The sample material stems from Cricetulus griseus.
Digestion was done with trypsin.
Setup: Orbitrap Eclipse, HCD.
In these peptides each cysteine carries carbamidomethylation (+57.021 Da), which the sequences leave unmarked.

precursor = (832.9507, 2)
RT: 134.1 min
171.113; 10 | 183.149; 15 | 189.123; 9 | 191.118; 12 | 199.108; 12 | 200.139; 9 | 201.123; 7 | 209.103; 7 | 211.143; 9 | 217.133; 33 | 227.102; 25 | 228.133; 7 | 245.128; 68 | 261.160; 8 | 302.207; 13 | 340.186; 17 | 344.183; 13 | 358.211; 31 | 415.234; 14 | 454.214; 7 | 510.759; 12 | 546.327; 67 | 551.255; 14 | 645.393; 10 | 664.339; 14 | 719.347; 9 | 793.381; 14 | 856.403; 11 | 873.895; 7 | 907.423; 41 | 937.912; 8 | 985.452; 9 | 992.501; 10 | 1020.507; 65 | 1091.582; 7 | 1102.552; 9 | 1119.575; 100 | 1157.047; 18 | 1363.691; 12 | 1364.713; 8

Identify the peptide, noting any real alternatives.
  AHLNDIENIVPFLGI | confident, 99%

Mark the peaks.
y2-H2O 171.113 | y2 189.123 | int(LN-CO) 200.139 | b2 209.103 | int(PF-CO) 217.133 | int(LN) 228.133 | int(PF) 245.128 | int(FL) 261.160 | y3 302.207 | int(PFL) 358.211 | int(PFLG) 415.234 | b8^2 454.214 | b9^2 510.759 | y5 546.327 | b5 551.255 | y6 645.393 | b6 664.339 | b7 793.381 | b8 907.423 | b9 1020.507 | a10 1091.582 | b10-NH3 1102.552 | b10 1119.575 | b12 1363.691

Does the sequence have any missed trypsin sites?
No missed cleavages.

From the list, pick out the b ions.
b2, b5, b6, b7, b8, b9, b10 and b12.

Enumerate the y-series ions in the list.
y2, y3, y5 and y6.

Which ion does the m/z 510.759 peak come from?
Identity of m/z 510.759: b9^2 - the first 9 residues (AHLNDIENI), charge 2+.